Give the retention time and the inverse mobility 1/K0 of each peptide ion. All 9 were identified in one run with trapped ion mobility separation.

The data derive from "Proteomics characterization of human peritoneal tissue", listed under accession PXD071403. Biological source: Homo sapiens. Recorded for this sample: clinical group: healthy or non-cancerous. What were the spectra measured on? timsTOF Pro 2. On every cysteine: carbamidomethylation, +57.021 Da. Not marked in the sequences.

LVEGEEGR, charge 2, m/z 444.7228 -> 1/K0 0.801, RT 5.5 min
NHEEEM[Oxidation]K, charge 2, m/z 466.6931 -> 1/K0 0.770, RT 1.4 min
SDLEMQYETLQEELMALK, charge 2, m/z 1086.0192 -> 1/K0 1.220, RT 83.0 min
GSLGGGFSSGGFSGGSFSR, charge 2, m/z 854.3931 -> 1/K0 1.077, RT 48.8 min
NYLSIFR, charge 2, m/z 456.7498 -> 1/K0 0.807, RT 56.6 min
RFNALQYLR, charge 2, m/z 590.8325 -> 1/K0 0.939, RT 44.2 min
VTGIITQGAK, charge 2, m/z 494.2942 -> 1/K0 0.848, RT 23.2 min
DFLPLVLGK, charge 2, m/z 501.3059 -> 1/K0 0.836, RT 71.2 min
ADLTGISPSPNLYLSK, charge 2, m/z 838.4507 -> 1/K0 1.094, RT 54.9 min